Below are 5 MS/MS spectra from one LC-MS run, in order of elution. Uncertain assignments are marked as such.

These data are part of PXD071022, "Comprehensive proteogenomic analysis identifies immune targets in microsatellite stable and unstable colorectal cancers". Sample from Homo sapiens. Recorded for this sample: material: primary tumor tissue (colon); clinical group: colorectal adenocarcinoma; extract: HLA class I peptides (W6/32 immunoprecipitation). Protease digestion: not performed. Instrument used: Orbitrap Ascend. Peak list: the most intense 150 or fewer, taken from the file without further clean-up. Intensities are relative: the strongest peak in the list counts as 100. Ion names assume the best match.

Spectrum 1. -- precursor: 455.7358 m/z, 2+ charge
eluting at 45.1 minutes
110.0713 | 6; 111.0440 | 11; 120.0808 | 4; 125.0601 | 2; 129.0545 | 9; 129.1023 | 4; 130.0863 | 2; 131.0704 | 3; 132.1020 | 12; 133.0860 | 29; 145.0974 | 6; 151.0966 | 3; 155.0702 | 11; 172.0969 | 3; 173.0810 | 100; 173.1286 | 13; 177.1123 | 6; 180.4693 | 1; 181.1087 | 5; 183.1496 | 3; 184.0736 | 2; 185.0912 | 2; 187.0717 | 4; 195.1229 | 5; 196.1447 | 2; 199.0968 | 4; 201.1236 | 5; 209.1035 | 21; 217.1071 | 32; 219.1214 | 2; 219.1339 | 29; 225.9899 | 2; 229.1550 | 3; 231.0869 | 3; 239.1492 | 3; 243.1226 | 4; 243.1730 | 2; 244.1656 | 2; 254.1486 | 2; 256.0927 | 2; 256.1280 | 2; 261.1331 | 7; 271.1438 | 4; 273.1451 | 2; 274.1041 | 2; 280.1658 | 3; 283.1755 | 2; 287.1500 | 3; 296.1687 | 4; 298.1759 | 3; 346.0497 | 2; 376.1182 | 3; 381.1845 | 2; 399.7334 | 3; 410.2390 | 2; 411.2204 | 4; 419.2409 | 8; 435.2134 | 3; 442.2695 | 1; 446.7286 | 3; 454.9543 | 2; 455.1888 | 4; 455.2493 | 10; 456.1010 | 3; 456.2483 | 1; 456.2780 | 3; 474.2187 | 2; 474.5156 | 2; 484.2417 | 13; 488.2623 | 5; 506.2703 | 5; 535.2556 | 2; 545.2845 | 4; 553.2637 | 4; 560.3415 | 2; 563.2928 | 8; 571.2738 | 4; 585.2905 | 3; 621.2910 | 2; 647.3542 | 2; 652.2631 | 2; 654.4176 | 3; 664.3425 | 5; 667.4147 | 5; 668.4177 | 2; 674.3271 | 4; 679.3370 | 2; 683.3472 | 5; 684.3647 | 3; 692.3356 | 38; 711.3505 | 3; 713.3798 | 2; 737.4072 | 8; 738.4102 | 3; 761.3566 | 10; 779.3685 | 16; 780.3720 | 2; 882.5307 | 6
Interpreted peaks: y1 132.1020, y2 219.1339, b2 209.1035, b4 419.2409, b5 506.2703, b6 563.2928, b7 692.3356, b8 779.3685, y2-H2O 201.1236, y5-H2O 474.2187, b5-H2O 488.2623, b6-H2O 545.2845, b6-H2O++ 273.1451, b7-H2O 674.3271, b8-H2O 761.3566, b8-H2O++ 381.1845, a2 181.1087, a7 664.3425, precursor-H2O++ 446.7286, int. SGE-H2O 256.0927, int. SGE 274.1041, int. PLS-H2O 280.1658, int. PLS 298.1759, int. PLSGE 484.2417, int. PLSGES 571.2738, immonium H 110.0713, b8 isotope 780.3720
Matches: {"HAPLSGESL": 0.95}

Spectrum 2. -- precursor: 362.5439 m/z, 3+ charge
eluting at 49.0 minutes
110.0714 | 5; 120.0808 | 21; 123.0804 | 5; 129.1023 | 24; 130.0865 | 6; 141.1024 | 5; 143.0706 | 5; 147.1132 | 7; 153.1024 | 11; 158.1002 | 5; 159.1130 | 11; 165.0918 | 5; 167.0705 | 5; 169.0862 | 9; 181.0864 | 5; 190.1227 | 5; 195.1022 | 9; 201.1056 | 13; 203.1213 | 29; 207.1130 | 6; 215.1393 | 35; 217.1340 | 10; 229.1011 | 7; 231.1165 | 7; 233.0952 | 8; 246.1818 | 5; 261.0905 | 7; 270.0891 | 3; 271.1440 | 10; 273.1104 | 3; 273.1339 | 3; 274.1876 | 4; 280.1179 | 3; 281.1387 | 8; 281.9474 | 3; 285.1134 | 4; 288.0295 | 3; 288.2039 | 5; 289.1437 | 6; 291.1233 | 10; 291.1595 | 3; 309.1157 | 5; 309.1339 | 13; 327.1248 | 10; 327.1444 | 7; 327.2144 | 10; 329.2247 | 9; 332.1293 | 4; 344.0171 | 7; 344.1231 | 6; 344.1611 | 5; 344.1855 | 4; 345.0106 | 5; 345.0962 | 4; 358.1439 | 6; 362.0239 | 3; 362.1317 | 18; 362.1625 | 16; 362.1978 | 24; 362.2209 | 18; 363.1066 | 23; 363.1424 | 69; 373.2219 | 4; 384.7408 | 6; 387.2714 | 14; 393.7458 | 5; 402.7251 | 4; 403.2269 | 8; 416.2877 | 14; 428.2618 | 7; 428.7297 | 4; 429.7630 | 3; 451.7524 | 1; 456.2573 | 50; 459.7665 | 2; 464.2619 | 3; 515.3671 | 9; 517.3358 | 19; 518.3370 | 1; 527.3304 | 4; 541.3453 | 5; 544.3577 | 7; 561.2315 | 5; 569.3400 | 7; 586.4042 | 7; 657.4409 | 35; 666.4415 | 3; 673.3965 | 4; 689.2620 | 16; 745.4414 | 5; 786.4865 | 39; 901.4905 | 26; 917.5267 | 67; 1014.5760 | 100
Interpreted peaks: y2 288.2039, y3 387.2714, y4 515.3671, y5 586.4042, y6 657.4409, y6++ 329.2247, y7 786.4865, y7++ 393.7458, y8 917.5267, y9 1014.5760, y7-H2O++ 384.7408, a2 141.1024, int. MEA 332.1293, int. PME 358.1439
Matches: {"APMEAAKVRI": 0.99}

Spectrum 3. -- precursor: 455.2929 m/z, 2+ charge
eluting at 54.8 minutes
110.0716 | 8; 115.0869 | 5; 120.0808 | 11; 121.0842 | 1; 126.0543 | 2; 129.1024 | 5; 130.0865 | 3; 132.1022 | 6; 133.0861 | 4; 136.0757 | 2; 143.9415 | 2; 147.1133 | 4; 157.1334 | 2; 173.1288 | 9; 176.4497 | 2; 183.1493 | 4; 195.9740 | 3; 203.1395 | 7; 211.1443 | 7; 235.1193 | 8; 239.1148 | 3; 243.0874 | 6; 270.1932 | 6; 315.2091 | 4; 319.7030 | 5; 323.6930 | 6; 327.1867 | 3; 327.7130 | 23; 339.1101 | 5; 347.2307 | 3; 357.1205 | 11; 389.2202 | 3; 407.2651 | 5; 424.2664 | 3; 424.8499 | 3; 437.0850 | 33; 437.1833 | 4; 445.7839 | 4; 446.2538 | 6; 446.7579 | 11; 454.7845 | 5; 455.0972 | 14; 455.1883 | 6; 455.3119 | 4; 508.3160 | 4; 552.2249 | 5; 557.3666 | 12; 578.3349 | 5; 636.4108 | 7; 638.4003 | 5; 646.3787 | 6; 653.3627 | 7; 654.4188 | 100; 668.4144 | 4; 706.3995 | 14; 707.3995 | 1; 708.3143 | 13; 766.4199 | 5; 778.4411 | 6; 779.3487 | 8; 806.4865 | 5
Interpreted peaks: -
Matches: not identified

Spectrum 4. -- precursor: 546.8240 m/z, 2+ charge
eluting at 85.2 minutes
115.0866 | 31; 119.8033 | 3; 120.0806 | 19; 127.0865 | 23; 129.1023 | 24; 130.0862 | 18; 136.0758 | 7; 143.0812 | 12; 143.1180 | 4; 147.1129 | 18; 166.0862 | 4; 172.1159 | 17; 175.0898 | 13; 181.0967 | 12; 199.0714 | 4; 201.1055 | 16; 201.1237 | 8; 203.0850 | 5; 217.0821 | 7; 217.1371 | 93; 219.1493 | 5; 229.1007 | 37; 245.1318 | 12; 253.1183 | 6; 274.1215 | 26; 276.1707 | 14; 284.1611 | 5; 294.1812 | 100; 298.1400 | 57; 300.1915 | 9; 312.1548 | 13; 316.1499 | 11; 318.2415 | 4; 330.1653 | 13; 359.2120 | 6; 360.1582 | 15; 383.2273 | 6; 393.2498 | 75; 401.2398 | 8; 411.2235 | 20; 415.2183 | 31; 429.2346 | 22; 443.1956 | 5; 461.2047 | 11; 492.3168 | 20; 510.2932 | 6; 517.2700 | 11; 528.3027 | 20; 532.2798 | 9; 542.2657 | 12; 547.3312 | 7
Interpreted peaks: -
Matches: not identified

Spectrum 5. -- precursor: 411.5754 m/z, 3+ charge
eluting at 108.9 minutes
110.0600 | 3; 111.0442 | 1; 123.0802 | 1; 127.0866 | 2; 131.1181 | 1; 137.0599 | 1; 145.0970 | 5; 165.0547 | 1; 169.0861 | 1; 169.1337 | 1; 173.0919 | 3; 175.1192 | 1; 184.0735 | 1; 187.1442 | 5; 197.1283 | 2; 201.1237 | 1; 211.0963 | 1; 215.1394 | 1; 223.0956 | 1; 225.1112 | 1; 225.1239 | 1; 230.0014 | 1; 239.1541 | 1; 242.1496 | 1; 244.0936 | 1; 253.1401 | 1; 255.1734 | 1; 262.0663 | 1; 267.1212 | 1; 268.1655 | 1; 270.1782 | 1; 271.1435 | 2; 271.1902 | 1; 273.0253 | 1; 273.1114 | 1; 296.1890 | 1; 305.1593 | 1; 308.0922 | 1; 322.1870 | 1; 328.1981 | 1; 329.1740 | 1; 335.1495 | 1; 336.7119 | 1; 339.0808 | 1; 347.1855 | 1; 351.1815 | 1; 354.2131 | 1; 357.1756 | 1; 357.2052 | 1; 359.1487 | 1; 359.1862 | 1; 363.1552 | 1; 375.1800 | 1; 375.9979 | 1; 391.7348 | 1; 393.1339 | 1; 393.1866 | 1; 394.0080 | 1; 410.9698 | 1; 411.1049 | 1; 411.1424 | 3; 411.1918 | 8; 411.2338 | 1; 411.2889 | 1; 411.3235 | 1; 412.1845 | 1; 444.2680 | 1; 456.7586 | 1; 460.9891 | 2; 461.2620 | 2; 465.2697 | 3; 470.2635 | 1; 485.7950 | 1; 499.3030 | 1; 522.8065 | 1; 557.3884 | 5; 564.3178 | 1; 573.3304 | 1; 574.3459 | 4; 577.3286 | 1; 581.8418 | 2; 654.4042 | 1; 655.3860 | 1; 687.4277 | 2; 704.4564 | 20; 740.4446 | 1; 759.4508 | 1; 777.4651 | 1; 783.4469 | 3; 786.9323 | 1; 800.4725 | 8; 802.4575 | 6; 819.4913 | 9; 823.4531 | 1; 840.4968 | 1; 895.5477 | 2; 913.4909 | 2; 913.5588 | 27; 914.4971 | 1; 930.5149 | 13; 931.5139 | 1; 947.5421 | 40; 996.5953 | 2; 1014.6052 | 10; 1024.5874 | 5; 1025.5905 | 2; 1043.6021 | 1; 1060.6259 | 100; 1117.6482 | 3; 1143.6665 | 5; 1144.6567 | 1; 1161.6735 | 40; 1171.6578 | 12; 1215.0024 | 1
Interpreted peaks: y2 322.1870, y4++ 296.1890, y5 704.4564, y6 819.4913, y7 947.5421, y8 1060.6259, y8+++ 354.2131, y9 1161.6735, b2 173.0919, y2-NH3 305.1593, y3-NH3 461.2620, y4-NH3 574.3459, y5-NH3 687.4277, y6-NH3 802.4575, y7-NH3 930.5149, y7-H2O++ 465.2697, y8-NH3 1043.6021, y9-H2O 1143.6665, b3-H2O 268.1655, a2 145.0970, int. TL-CO 187.1442, int. TL-H2O 197.1283, int. TL 215.1394, int. LQ 242.1496, int. QD 244.0936, int. LQD 357.1756, int. LQDI 470.2635, y7-NH3 isotope 931.5139
Matches: {"ATLQDIIRRF": 0.98}